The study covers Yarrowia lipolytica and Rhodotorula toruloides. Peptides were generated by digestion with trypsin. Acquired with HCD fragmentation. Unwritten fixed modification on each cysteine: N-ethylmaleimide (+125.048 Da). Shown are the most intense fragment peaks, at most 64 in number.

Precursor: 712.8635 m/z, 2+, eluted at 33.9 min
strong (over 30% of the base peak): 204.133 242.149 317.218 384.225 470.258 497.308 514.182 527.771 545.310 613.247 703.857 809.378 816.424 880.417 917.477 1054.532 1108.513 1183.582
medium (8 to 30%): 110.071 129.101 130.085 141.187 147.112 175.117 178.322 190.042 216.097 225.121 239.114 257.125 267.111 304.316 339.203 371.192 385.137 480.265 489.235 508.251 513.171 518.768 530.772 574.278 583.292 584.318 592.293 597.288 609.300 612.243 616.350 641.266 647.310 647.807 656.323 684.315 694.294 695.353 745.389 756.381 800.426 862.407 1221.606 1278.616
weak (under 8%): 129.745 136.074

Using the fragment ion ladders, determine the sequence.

Precursor (2+) at m/z 712.8635: neutral mass 1423.712 Da.

Series: y; read from: C-terminus; start: water plus a proton (19.018):
y1 147.112: +128.094 = K
y2 204.133: +57.021 = G
y3 317.218: +113.085 = L/I
y5 545.310: +228.092 = a gap that may be D + L/I, or E + V, or M + P, or N + N (this step gives no order)
y6 616.350: +71.040 = A
y7 745.389: +129.039 = E
y8 816.424: +71.035 = A
y9 917.477: +101.053 = T
y10 1054.532: +137.055 = H
y11 1183.582: +129.050 = E
The whole peptide (MH+) lies 241.14 above the last y ion, matching a gap that may be L/I + Q (this step gives no order)

Stepping through the b ions from the N-terminus, beginning from a proton (1.007):
b2 242.149: +241.142 = a gap that may be L/I + Q (this step gives no order)
b3 371.192: +129.043 = E
b4 508.251: +137.059 = H
b5 609.300: +101.049 = T
b7 809.378: +200.078 = a gap that may be A + E (this step gives no order)
b8 880.417: +71.039 = A
b10 1108.513: +228.096 = a gap that may be D + L/I, or E + V, or M + P, or N + N (this step gives no order)
b11 1221.606: +113.093 = L/I
b12 1278.616: +57.010 = G
MH+ minus water minus the last b ion: 128.09 = K

From these steps alone: <241.142>EHTAEA<228.096>LGK. L = Leu or Ile.

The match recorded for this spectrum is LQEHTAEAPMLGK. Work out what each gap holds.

LQ weighs 241.143, for the gap of 241.142.
PM weighs 228.093, for the gap of 228.096.
Peptide mass: 1423.713 Da (calculated).

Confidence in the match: 0.99
What each peak is: 147.112 -> y1 | 204.133 -> y2 | 317.218 -> y3 | 545.310 -> y5 | 616.350 -> y6 | 745.389 -> y7 | 816.424 -> y8 | 917.477 -> y9 | 1054.532 -> y10 | 527.771 -> y10 2+ | 1183.582 -> y11 | 592.293 -> y11 2+ | 656.323 -> y12 2+ | 242.149 -> b2 | 371.192 -> b3 | 508.251 -> b4 | 609.300 -> b5 | 809.378 -> b7 | 880.417 -> b8 | 489.235 -> b9 2+ | 1108.513 -> b10 | 1221.606 -> b11 | 1278.616 -> b12 | 129.101 -> y1-H2O | 130.085 -> y1-NH3 | 518.768 -> y10-H2O 2+ | 583.292 -> y11-H2O 2+ | 647.310 -> y12-H2O 2+ | 647.807 -> y12-NH3 2+ | 225.121 -> b2-NH3 | 862.407 -> b8-H2O | 703.857 -> precursor-H2O 2+ | 239.114 -> HT internal | 267.111 -> EH internal | 110.071 -> imm H